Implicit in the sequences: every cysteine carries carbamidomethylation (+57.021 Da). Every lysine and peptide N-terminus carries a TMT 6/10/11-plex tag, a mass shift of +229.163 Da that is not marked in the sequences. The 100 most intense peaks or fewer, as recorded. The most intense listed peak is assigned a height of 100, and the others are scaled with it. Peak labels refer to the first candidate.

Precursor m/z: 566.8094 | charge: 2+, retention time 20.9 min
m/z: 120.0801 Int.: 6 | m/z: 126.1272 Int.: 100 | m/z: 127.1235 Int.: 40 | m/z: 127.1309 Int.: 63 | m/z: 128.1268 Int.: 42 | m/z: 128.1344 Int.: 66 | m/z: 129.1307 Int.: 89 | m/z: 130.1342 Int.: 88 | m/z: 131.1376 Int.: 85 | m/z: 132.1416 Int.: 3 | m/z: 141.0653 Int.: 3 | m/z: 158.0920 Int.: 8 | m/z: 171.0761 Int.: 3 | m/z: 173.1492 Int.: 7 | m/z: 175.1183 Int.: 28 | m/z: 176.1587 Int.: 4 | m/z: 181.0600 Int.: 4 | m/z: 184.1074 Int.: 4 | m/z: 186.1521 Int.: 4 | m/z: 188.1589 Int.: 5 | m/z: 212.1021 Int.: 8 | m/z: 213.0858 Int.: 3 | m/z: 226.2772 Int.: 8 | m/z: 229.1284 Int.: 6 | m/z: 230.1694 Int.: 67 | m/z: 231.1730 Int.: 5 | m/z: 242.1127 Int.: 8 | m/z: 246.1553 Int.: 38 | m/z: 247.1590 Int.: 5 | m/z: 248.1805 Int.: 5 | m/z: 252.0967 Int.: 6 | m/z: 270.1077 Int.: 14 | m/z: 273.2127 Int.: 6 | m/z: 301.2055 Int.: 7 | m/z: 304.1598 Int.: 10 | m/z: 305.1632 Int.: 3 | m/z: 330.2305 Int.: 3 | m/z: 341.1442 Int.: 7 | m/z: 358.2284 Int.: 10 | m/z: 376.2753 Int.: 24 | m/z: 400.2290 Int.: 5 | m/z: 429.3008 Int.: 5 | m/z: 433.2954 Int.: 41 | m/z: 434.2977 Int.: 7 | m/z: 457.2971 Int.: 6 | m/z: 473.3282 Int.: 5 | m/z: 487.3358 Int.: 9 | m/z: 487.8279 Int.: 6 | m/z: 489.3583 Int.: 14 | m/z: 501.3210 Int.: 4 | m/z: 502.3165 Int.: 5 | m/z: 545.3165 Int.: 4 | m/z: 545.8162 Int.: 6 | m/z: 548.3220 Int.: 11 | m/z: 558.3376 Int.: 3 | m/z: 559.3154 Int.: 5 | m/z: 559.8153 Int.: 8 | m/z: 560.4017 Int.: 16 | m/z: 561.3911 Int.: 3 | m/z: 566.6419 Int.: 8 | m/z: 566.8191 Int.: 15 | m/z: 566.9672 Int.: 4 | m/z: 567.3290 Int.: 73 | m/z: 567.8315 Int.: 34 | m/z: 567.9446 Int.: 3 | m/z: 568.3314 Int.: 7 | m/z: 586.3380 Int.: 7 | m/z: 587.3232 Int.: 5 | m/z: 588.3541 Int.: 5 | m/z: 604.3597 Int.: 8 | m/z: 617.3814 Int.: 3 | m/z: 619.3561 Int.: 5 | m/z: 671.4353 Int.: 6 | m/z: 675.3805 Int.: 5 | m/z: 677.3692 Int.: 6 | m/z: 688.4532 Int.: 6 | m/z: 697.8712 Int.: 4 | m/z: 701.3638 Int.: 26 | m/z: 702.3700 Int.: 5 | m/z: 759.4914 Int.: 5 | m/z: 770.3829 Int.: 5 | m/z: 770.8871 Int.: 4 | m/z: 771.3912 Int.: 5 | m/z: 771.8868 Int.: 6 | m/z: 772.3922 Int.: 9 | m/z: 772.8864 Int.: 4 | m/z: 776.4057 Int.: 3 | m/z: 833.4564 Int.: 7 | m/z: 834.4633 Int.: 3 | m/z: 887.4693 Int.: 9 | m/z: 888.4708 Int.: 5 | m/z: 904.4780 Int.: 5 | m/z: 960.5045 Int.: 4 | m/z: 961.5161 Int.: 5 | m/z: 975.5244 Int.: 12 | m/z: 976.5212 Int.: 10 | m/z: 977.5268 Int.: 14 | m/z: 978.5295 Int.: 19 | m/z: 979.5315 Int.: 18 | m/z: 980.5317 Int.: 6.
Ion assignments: 126.1272: reporter ion; 129.1307: reporter ion; 130.1342: reporter ion; 131.1376: reporter ion; 230.1694: whole tag; 128.1344: reporter ion; 127.1309: reporter ion; 128.1268: reporter ion; 127.1235: reporter ion; 246.1553: y2; 175.1183: y1; 887.4693: b7; 158.0920: y1-NH3; 229.1284: y2-NH3; 231.1730: whole tag 13C; 588.3541: b4; 675.3805: b5; 473.3282: a3; 888.4708: b7 13C; 247.1590: y2 13C; 501.3210: b3; 132.1416: reporter ion 13C
ID: TGLSSPDAR - 99%
Precursor error: -3.9 ppm
Backbone bonds with an ion: 5 of 8
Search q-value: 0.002

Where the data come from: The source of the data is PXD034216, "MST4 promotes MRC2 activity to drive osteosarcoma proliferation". Derived from Homo sapiens. enzyme=trypsin. Mass spectrometer: Orbitrap Fusion. Fragmentation method: HCD.